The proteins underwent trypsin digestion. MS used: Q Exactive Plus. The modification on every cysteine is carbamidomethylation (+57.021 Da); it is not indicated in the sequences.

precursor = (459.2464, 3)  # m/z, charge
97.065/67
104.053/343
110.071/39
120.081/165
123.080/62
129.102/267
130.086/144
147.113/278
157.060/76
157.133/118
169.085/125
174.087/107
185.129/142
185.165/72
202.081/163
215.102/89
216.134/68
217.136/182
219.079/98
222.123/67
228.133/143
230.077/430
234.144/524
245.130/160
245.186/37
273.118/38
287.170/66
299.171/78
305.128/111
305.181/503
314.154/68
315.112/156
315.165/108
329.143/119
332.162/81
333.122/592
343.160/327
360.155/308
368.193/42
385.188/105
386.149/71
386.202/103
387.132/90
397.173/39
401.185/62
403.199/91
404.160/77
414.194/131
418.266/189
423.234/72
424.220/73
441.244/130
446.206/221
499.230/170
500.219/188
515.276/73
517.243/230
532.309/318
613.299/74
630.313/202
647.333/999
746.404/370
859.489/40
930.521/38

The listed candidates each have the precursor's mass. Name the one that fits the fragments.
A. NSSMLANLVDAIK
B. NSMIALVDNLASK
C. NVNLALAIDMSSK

B, NSMIALVDNLASK.

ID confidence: 99%
Ion assignments: 104.053 = immonium M | 129.102 = y1-H2O | 130.086 = y1-NH3 | 147.113 = y1 | 157.133 = int IA-CO | 174.087 = a2 | 185.129 = int IA | 202.081 = b2 | 215.102 = int VD | 216.134 = y2-H2O | 217.136 = int MI-CO | 219.079 = int SM | 228.133 = int NL | 230.077 = int DN | 234.144 = y2 | 245.130 = int MI | 287.170 = y3-H2O | 299.171 = int NLA | 305.128 = a3 | 305.181 = y3 | 314.154 = int SMI-H2O | 315.112 = b3-H2O | 315.165 = y6-H2O²⁺ | 329.143 = int VDN | 332.162 = int SMI | 333.122 = b3 | 343.160 = int DNL | 386.202 = int NLAS | 403.199 = int SMIA | 414.194 = int DNLA | 418.266 = y4 | 446.206 = b4 | 499.230 = b5-H2O | 500.219 = b5-NH3 | 515.276 = y5-NH3 | 517.243 = b5 | 532.309 = y5 | 613.299 = b6-NH3 | 630.313 = y6-NH3 | 647.333 = y6 | 746.404 = y7 | 859.489 = y8 | 930.521 = y9